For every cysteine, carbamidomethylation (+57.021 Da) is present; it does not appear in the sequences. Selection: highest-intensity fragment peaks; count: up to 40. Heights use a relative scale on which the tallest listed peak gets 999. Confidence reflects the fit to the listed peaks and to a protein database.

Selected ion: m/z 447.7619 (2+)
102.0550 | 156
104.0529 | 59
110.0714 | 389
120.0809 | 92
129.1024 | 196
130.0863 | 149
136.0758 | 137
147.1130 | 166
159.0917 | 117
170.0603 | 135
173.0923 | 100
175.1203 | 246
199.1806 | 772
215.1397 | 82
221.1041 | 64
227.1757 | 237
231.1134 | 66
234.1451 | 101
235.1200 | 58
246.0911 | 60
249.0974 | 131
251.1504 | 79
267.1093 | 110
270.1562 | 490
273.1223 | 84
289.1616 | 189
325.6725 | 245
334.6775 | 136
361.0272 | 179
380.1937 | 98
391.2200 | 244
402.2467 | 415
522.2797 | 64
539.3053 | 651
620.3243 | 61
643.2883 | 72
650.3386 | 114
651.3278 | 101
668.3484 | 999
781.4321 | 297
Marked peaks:
175.1203	y(1) +R
289.1616	y(2) +N
402.2467	y(3) +L
539.3053	y(4) +H
270.1562	y(4)++
668.3484	y(5) +E
334.6775	y(5)++
781.4321	y(6) +L
391.2200	y(6)++
227.1757	b(2) +LL
522.2797	y(4)-NH3
650.3386	y(5)-H2O
651.3278	y(5)-NH3
325.6725	y(5)-H2O++
199.1806	a(2)
249.0974	int. EH-H2O
251.1504	int. HL
267.1093	int. EH
380.1937	int. LEH
102.0550	imm. E
110.0714	imm. H
Putative peptide: LLEHLNR (very high, 99%)
Formula: C39H67N13O11; Calculated monoisotopic mass: 893.5083 Da; Error: +1.1 ppm; Intensity explained: 76%; Backbone bonds with an ion: 6 of 6; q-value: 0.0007; Organism: Bombyx mori; Precursor neutral mass: 893.509 Da; Residues the ladder does not order: none

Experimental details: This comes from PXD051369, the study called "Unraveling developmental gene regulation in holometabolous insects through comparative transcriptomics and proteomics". The material is from Bombyx mori. Developmental time course of the silkworm Bombyx mori covering egg, larval, pupal and adult stages, profiled by paired proteomics and 3' RNA-seq from the same whole-animal samples. Five pooled replicates per timepoint were measured by label-free single-shot proteomics to characterise stage-specific protein dynamics and compare them with transcripts and with Drosophila melanogaster. Recorded for this sample: material: whole animal; time: egg, freshly laid (white); stage: egg. The proteins had been digested by trypsin. For these measurements the instrument was Orbitrap Exploris 480 and fragmentation was done by HCD.